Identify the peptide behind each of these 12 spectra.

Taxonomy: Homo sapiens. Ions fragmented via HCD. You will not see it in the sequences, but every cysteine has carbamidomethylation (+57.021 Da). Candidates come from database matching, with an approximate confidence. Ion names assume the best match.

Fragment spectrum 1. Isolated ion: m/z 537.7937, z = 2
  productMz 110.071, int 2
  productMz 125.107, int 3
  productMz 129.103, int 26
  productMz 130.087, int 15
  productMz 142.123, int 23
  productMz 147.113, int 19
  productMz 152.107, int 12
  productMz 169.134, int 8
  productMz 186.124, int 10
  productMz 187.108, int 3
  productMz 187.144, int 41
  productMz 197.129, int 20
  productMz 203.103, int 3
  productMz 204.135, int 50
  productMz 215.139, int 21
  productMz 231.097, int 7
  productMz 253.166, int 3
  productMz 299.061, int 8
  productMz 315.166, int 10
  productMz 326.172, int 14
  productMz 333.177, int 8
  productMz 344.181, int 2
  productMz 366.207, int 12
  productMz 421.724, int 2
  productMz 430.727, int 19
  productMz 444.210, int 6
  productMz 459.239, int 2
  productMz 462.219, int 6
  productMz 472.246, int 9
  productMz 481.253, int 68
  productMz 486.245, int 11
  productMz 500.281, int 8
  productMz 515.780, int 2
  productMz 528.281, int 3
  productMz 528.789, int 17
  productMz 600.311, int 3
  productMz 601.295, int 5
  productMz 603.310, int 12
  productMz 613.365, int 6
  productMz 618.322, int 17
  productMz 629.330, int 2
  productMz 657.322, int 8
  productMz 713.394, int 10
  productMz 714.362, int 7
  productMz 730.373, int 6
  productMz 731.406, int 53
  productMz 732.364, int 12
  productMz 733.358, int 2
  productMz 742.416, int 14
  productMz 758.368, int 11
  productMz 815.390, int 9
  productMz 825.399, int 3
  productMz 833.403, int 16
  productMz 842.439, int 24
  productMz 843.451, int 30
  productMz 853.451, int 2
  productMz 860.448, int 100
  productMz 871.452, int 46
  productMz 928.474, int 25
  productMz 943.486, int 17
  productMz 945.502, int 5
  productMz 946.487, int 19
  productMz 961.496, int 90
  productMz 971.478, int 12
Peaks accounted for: 129.103 = y1-H2O; 130.087 = y1-NH3; 147.113 = y1; 186.124 = y2-H2O; 187.108 = y2-NH3; 187.144 = a2; 197.129 = b2-H2O; 203.103 = internal TE-CO; 204.135 = y2; 215.139 = b2; 231.097 = internal TE; 315.166 = y3-H2O; 326.172 = b3-H2O; 333.177 = y3; 344.181 = b3; 366.207 = y6++; 421.724 = y7-H2O++; 430.727 = y7++; 444.210 = y4-H2O; 462.219 = y4; 472.246 = y8-H2O++; 481.253 = y8++; 500.281 = internal TELR; 528.281 = internal ELRE; 528.789 = precursor-H2O++; 600.311 = y5-H2O; 601.295 = y5-NH3; 613.365 = b5; 618.322 = y5; 713.394 = y6-H2O; 731.406 = y6; 742.416 = b6; 842.439 = y7-H2O; 860.448 = y7; 871.452 = b7; 928.474 = b8; 943.486 = y8-H2O; 961.496 = y8
First choice: LTELREEGK
Estimated confidence: 99%
Other contenders: n/a

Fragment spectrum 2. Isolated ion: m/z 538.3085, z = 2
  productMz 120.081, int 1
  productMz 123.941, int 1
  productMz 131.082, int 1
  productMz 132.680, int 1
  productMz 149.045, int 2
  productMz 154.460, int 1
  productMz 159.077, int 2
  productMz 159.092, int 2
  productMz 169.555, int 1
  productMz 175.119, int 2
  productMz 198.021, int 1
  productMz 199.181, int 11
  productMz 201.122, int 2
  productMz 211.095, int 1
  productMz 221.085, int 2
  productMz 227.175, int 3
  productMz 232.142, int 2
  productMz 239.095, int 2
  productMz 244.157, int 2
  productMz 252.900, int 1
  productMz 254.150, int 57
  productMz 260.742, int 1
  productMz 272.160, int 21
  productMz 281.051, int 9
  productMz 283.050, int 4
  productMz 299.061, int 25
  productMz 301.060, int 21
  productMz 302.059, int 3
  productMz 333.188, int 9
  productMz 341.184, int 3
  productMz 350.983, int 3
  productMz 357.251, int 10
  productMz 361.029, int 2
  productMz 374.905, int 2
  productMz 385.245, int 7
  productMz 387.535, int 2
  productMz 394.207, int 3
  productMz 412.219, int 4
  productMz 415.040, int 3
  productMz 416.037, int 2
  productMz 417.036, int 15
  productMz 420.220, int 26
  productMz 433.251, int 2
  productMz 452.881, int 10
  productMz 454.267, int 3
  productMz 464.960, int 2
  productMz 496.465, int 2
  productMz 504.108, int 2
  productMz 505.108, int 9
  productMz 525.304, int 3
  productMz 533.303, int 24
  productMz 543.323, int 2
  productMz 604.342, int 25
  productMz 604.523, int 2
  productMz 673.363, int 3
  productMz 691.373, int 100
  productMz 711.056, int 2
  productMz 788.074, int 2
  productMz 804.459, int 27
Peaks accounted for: 131.082 = a2; 159.077 = b2; 175.119 = y1; 199.181 = internal LI-CO; 201.122 = internal SL; 227.175 = internal LI; 232.142 = y2; 254.150 = b3-H2O; 272.160 = b3; 333.188 = y3; 357.251 = a4; 385.245 = b4; 420.220 = y4; 454.267 = b5-H2O; 525.304 = b6-H2O; 533.303 = y5; 604.342 = y6; 673.363 = y7-H2O; 691.373 = y7; 804.459 = y8
First choice: ASLISALSTGR
Estimated confidence: 99%
Other contenders: n/a

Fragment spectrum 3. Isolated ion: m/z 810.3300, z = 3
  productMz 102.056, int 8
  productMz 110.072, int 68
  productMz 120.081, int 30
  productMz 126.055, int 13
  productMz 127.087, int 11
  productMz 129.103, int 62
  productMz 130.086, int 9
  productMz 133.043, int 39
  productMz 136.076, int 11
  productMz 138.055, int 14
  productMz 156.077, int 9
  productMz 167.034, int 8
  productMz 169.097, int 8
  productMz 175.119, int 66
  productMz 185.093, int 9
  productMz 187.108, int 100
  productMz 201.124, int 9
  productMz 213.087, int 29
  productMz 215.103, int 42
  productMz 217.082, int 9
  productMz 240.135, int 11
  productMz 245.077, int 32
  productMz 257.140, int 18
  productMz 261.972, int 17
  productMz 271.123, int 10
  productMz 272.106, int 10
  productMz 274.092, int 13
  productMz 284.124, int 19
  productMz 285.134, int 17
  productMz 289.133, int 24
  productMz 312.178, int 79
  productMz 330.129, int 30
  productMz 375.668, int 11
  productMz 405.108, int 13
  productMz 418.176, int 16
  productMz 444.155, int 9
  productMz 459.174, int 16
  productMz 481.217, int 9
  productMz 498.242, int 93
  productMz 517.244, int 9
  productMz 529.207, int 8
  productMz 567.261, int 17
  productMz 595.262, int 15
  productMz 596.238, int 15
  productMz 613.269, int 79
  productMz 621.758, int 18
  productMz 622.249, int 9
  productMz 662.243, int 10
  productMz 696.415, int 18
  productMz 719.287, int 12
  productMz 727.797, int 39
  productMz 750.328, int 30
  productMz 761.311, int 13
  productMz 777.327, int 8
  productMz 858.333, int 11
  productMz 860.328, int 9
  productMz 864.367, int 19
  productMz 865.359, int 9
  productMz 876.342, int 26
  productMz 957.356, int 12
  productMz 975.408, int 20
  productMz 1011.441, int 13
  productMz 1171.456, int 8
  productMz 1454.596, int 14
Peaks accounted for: 102.056 = imm(E); 110.072 = imm(H); 120.081 = imm(F); 133.043 = imm(C(cam)); 175.119 = y1; 185.093 = internal PD-CO; 187.108 = a2; 213.087 = internal PD; 215.103 = b2; 217.082 = internal DE-CO; 245.077 = internal DE; 284.124 = internal PDA; 289.133 = internal CK; 312.178 = y2; 330.129 = b3; 375.668 = y6++; 405.108 = internal DEC; 418.176 = internal ECK; 444.155 = internal PDAC; 459.174 = b4; 481.217 = y4-NH3; 498.242 = y4; 517.244 = internal CKEV; 595.262 = y5-H2O; 596.238 = y5-NH3; 613.269 = y5; 621.758 = y10++; 719.287 = y12-NH3++; 727.797 = y12++; 750.328 = y6; 777.327 = y13++; 858.333 = b7-H2O; 864.367 = y7; 876.342 = b7; 975.408 = b8; 1011.441 = y8; 1454.596 = y12
First choice: DVDECKEVPDACFNHN(+0.98)GEHR
Estimated confidence: 90%
Other contenders: n/a

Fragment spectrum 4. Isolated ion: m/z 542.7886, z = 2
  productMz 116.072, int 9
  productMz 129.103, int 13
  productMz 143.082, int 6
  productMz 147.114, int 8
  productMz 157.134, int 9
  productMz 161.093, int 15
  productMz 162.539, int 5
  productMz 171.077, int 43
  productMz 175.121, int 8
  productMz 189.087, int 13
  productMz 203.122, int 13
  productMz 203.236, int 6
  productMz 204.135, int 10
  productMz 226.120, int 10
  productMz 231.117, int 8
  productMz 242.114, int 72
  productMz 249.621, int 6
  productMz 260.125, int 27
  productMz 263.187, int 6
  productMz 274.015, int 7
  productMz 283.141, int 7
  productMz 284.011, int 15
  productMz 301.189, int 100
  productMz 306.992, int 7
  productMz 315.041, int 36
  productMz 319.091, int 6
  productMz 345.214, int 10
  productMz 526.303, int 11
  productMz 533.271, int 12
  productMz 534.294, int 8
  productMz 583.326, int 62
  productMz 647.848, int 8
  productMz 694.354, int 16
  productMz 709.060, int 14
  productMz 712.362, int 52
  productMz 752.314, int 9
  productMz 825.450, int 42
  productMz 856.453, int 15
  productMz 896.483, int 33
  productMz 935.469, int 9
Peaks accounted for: 129.103 = y1-H2O; 147.114 = y1; 161.093 = a2; 171.077 = b2-H2O; 189.087 = b2; 204.135 = y2; 226.120 = internal PQ; 242.114 = b3-H2O; 260.125 = b3; 283.141 = internal GPQ; 301.189 = y3; 526.303 = y5; 583.326 = y6; 694.354 = y7-H2O; 712.362 = y7; 825.450 = y8; 896.483 = y9
First choice: STALEGPQPGK
Estimated confidence: 99%
Other contenders: n/a

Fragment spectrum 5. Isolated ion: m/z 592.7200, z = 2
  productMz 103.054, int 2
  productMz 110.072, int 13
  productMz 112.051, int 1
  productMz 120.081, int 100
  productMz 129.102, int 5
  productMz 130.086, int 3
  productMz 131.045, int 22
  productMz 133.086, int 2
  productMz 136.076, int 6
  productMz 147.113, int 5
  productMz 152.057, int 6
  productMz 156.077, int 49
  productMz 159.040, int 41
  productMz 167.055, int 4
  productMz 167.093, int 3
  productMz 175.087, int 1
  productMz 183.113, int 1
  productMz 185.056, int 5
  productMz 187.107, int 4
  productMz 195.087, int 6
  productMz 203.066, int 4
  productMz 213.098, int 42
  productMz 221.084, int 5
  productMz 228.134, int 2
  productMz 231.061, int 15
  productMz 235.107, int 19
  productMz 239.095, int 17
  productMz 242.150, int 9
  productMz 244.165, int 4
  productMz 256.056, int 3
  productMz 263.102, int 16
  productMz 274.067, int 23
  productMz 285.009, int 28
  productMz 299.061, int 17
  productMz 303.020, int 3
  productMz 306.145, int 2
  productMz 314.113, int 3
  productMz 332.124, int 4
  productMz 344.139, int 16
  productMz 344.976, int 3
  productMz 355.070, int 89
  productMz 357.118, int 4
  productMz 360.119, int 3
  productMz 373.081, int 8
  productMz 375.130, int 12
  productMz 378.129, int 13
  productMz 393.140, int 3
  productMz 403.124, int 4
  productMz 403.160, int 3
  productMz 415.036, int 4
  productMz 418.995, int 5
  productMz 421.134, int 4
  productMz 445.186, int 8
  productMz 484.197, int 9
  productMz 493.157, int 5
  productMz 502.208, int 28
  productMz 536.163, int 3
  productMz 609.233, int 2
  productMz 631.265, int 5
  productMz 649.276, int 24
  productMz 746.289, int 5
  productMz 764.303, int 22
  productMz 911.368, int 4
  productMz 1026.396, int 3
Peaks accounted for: 110.072 = imm(H); 120.081 = imm(F); 131.045 = a1; 156.077 = y1; 159.040 = b1; 195.087 = y2-H2O; 213.098 = y2; 235.107 = internal DF-CO; 256.056 = b2-H2O; 263.102 = internal DF; 274.067 = b2; 306.145 = internal FGT; 344.139 = y3; 378.129 = internal DFD; 393.140 = a3; 403.124 = b3-H2O; 421.134 = b3; 445.186 = y4; 484.197 = y5-H2O; 502.208 = y5; 536.163 = b4; 631.265 = y6-H2O; 649.276 = y6; 746.289 = y7-H2O; 764.303 = y7; 911.368 = y8; 1026.396 = y9
First choice: (+43.01)-DDFDFGTMGH
Estimated confidence: 99%
Other contenders: n/a

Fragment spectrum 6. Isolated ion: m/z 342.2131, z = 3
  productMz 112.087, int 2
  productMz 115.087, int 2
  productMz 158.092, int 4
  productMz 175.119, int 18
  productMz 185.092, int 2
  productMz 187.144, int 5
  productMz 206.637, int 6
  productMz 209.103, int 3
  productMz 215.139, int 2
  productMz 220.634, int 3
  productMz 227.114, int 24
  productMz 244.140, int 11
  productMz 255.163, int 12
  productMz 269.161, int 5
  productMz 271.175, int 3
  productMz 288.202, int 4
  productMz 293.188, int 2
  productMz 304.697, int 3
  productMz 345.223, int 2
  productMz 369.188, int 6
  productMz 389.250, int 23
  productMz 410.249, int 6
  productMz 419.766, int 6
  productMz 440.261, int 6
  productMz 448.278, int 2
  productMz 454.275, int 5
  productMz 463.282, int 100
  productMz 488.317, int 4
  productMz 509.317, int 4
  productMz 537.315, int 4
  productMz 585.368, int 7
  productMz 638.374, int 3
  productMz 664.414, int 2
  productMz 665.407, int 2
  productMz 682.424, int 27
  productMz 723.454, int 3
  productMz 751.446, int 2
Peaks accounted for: 112.087 = imm(R-NH3); 158.092 = y1-NH3; 175.119 = y1; 187.144 = internal TL-CO; 215.139 = internal TL; 220.634 = b4++; 244.140 = internal SR; 269.161 = b5++; 271.175 = y2-NH3; 288.202 = y2; 293.188 = y5++; 389.250 = y3; 419.766 = y7++; 440.261 = b4; 454.275 = y8-H2O++; 463.282 = y8++; 488.317 = y4; 509.317 = a5; 537.315 = b5; 585.368 = y5; 664.414 = y6-H2O; 682.424 = y6
First choice: VSRPPVTLR
Estimated confidence: 99%
Other contenders: n/a

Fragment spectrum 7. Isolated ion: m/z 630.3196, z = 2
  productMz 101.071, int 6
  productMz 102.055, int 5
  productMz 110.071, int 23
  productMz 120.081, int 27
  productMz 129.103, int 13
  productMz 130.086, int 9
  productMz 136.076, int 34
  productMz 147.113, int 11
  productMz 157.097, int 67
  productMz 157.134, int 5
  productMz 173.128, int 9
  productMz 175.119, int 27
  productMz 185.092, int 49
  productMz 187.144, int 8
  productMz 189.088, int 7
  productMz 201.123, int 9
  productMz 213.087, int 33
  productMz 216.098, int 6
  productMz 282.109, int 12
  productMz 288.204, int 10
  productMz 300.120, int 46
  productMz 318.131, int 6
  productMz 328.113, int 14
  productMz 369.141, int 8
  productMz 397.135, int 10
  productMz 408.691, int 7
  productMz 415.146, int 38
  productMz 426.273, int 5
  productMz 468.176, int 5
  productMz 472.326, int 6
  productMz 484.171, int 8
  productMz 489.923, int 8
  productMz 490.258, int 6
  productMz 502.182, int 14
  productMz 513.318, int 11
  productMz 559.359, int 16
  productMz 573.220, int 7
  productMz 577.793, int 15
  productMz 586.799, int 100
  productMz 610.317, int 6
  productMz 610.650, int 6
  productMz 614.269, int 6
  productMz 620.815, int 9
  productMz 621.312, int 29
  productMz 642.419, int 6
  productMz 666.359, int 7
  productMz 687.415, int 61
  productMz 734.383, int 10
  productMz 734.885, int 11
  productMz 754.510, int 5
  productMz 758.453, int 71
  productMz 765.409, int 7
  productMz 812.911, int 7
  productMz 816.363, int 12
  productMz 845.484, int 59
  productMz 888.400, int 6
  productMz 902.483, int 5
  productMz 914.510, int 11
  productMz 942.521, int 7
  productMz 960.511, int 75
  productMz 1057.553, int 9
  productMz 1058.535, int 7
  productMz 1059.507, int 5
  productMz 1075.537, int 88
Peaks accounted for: 157.097 = a2; 175.119 = y1; 185.092 = b2; 213.087 = internal PD; 216.098 = internal SAG; 282.109 = b3-H2O; 288.204 = y2; 300.120 = b3; 328.113 = internal PDD; 397.135 = b4-H2O; 415.146 = b4; 472.326 = y4; 484.171 = b5-H2O; 502.182 = b5; 559.359 = y5; 573.220 = b6; 577.793 = y12-H2O++; 586.799 = y12++; 621.312 = precursor-H2O++; 687.415 = y7; 758.453 = y8; 845.484 = y9; 960.511 = y10; 1075.537 = y11
First choice: SPDDSAGASALLR
Estimated confidence: 90%
Other contenders: n/a

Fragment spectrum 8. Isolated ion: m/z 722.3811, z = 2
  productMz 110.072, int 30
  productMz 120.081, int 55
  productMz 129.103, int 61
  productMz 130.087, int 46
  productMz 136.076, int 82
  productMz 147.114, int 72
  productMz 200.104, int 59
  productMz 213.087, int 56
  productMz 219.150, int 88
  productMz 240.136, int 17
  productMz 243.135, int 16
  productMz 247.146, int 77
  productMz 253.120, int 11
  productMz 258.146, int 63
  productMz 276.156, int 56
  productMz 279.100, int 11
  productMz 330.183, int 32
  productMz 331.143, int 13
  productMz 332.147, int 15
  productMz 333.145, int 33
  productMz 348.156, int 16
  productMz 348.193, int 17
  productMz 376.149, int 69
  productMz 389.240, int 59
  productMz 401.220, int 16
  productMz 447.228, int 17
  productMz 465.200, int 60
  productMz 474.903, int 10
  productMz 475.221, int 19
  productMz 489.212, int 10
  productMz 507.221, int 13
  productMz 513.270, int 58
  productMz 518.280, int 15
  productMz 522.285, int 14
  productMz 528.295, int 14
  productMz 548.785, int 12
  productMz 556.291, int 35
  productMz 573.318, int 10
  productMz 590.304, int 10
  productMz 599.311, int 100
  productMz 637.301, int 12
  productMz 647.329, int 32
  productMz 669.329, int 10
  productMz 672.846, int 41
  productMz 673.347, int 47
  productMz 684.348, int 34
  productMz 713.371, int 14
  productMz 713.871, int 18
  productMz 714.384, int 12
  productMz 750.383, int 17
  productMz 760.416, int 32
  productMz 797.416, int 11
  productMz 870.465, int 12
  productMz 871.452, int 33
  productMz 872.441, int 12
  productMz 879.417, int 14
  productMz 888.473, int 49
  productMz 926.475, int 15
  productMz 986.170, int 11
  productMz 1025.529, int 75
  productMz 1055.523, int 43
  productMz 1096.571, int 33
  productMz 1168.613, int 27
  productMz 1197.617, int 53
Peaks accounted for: 110.072 = imm(H); 120.081 = imm(F); 129.103 = y1-H2O; 130.087 = y1-NH3; 147.114 = y1; 219.150 = a2; 243.135 = internal LE; 247.146 = b2; 258.146 = y2-H2O; 276.156 = y2; 330.183 = b3-H2O; 348.193 = b3; 389.240 = y3; 401.220 = b4-H2O; 513.270 = y8++; 518.280 = y4; 528.295 = a5; 548.785 = y9++; 556.291 = b5; 590.304 = y10-H2O++; 599.311 = y10++; 647.329 = y5; 672.846 = y11++; 673.347 = y11++ isotope; 684.348 = b6; 713.371 = precursor-H2O++; 713.871 = precursor-NH3++; 760.416 = y6; 870.465 = y7-H2O; 871.452 = y7-NH3; 888.473 = y7; 926.475 = b8; 1025.529 = y8; 1055.523 = b9; 1096.571 = y9; 1168.613 = b10; 1197.617 = y10
First choice: VFTAHQLEELEK
Estimated confidence: 99%
Other contenders: n/a

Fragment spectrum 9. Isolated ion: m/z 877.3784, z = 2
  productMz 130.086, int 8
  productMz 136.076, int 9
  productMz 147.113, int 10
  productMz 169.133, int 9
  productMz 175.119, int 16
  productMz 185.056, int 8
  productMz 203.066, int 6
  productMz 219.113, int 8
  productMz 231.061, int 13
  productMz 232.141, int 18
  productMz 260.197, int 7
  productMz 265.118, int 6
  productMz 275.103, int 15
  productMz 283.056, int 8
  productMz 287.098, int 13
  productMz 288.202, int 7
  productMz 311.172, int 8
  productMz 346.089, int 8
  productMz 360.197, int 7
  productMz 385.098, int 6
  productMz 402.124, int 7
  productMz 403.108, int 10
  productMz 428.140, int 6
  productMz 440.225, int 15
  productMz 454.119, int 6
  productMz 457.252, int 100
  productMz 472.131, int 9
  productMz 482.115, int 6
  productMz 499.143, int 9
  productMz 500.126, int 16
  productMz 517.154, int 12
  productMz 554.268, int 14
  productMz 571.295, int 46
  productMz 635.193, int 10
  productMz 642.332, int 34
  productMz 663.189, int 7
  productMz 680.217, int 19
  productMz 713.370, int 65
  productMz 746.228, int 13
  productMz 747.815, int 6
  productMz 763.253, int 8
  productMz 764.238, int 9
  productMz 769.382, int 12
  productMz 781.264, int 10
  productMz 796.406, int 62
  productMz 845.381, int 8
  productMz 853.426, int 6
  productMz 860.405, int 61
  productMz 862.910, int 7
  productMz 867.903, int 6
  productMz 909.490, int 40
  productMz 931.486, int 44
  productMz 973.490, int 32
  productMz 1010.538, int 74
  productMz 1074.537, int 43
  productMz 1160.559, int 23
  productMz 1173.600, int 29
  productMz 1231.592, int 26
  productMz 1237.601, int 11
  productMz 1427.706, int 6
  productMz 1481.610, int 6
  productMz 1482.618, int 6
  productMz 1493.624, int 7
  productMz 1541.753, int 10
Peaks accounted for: 136.076 = imm(Y); 175.119 = y1; 203.066 = a2; 231.061 = b2; 232.141 = y2; 265.118 = internal YT; 287.098 = internal DGN; 346.089 = b3; 360.197 = y3; 385.098 = b4-H2O; 402.124 = internal DDGN; 403.108 = b4; 440.225 = y4-NH3; 457.252 = y4; 499.143 = b5-H2O; 500.126 = b5-NH3; 517.154 = b5; 554.268 = y5-NH3; 571.295 = y5; 642.332 = y6; 663.189 = b6-NH3; 680.217 = b6; 713.370 = y7; 763.253 = b7-H2O; 764.238 = b7-NH3; 781.264 = b7; 796.406 = y8-CH4SO; 845.381 = precursor-CH4SO++; 860.405 = y8; 909.490 = y9-CH4SO; 973.490 = y9; 1010.538 = y10-CH4SO; 1074.537 = y10; 1173.600 = y11-CH4SO; 1237.601 = y11
First choice: DDDGNYTIM(+15.99)AANPQGR
Estimated confidence: 99%
Other contenders: n/a

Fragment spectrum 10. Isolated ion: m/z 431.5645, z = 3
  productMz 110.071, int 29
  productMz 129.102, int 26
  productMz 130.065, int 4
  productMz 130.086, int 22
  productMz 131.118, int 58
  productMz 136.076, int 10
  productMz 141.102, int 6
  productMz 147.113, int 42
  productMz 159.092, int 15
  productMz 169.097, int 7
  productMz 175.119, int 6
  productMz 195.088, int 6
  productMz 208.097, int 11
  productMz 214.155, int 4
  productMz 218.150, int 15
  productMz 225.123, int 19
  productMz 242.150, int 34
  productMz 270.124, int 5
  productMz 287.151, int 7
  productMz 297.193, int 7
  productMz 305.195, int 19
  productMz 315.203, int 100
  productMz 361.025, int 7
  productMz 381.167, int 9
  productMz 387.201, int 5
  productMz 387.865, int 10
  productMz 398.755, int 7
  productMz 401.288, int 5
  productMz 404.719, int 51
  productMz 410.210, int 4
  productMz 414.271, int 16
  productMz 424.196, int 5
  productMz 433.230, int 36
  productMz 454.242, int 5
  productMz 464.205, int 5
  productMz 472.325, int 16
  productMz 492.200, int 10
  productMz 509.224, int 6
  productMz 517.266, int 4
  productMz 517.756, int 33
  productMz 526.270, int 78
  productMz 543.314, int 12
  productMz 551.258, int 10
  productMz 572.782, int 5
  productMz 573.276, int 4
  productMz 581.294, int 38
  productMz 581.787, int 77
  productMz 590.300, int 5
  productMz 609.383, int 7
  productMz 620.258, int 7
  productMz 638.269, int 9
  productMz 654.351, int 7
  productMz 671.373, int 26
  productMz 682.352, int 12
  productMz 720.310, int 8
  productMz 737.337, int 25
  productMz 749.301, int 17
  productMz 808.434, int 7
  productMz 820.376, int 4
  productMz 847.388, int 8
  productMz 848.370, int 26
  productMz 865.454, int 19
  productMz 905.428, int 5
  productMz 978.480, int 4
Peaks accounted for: 110.071 = imm(H); 129.102 = y1-H2O; 130.086 = y1-NH3; 141.102 = internal PA-CO; 147.113 = y1; 159.092 = imm(W); 169.097 = internal PA; 195.088 = internal GH; 214.155 = a2; 218.150 = y2; 225.123 = b2-NH3; 242.150 = b2; 297.193 = y3-H2O; 315.203 = y3; 381.167 = internal WGH; 404.719 = y7++; 414.271 = y4; 433.230 = y8++; 509.224 = internal QWGH; 517.266 = y9-H2O++; 517.756 = y9-NH3++; 526.270 = y9++; 543.314 = y5; 581.294 = y10-H2O++; 581.787 = y10-NH3++; 590.300 = y10++; 654.351 = y6-NH3; 671.373 = y6; 808.434 = y7; 865.454 = y8; 978.480 = b8
First choice: LQWGHQEVPAK
Estimated confidence: 99%
Other contenders: n/a

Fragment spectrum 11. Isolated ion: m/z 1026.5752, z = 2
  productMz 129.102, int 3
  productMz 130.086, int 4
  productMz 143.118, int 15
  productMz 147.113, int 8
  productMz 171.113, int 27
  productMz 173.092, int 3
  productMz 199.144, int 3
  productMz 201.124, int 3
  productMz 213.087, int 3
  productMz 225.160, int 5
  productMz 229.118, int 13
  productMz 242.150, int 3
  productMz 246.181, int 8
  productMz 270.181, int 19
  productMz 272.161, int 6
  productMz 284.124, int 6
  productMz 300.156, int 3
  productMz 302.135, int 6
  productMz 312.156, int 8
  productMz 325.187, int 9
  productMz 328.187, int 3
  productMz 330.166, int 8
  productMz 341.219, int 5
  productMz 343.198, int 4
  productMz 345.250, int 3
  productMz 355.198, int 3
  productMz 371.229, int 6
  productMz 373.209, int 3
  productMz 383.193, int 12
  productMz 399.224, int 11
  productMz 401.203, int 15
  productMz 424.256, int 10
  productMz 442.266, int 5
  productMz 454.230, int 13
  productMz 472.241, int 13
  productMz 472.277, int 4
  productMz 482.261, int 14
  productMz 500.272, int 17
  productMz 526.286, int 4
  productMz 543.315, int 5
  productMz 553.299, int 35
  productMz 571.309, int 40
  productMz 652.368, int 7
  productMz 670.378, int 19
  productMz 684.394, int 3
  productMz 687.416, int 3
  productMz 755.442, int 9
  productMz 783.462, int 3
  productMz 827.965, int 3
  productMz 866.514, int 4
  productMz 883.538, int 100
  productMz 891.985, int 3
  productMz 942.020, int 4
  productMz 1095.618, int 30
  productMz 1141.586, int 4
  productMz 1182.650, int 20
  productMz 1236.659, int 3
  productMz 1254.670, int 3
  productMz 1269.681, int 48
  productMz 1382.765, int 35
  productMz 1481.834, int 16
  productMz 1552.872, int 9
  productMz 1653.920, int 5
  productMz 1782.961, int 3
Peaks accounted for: 129.102 = y1-H2O; 130.086 = y1-NH3; 143.118 = a2; 147.113 = y1; 171.113 = b2; 173.092 = internal TA; 199.144 = internal VV; 201.124 = internal IS; 213.087 = internal PD; 229.118 = internal VE; 246.181 = y2; 270.181 = b3; 272.161 = internal TAV; 284.124 = internal ETA-H2O; 302.135 = internal ETA; 312.156 = internal DPV; 328.187 = internal VVE; 330.166 = internal VET; 345.250 = y3; 371.229 = a4; 399.224 = b4; 401.203 = internal VETA; 472.277 = a5; 482.261 = b5-H2O; 500.272 = b5; 543.315 = a6; 553.299 = b6-H2O; 571.309 = b6; 652.368 = b7-H2O; 670.378 = b7; 687.416 = y6; 783.462 = b8; 866.514 = y8-NH3; 883.538 = y8; 891.985 = y17++; 1095.618 = y10; 1182.650 = y11; 1269.681 = y12; 1382.765 = y13; 1481.834 = y14; 1552.872 = y15; 1653.920 = y16; 1782.961 = y17
First choice: AVVETAVISSPDPVRGEVVK
Estimated confidence: 99%
Other contenders: n/a

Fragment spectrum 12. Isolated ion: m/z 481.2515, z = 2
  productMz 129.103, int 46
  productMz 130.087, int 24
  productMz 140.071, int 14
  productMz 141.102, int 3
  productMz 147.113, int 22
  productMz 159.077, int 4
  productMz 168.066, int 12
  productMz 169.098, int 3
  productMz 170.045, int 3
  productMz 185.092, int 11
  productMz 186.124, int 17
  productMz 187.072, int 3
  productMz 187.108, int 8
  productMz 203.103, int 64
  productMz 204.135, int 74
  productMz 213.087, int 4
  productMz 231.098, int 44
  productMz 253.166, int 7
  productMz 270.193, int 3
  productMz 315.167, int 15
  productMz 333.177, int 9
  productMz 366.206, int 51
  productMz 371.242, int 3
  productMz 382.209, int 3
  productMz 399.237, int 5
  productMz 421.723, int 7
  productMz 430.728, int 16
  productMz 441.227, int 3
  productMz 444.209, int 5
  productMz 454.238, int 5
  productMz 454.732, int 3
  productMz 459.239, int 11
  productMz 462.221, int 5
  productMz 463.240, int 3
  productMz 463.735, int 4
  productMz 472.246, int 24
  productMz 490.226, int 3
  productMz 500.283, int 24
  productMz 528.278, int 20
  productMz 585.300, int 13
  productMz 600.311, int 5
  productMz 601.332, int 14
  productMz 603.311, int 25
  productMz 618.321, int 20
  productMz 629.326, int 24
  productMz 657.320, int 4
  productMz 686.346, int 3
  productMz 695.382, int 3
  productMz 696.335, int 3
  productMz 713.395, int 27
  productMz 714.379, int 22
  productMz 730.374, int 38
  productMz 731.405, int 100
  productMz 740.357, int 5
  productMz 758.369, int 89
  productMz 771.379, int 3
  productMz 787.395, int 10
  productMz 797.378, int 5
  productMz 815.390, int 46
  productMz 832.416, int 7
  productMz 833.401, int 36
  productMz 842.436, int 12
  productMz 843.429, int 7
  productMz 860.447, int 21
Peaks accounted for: 129.103 = y1-H2O; 130.087 = y1-NH3; 147.113 = y1; 159.077 = internal EG-CO; 186.124 = y2-H2O; 187.072 = internal EG; 187.108 = y2-NH3; 203.103 = a2; 204.135 = y2; 213.087 = b2-H2O; 231.098 = b2; 270.193 = internal LR; 315.167 = b5++; 333.177 = y3; 366.206 = y6++; 399.237 = internal ELR; 421.723 = y7-H2O++; 430.728 = y7++; 444.209 = y4-H2O; 462.221 = y4; 472.246 = precursor-H2O++; 500.283 = b4; 528.278 = internal ELRE; 600.311 = y5-H2O; 601.332 = a5; 618.321 = y5; 629.326 = b5; 713.395 = y6-H2O; 714.379 = y6-NH3; 730.374 = a6; 731.405 = y6; 740.357 = b6-H2O; 758.369 = b6; 787.395 = a7; 797.378 = b7-H2O; 815.390 = b7; 842.436 = y7-H2O; 843.429 = y7-NH3; 860.447 = y7
First choice: TELREEGK
Estimated confidence: 99%
Other contenders: n/a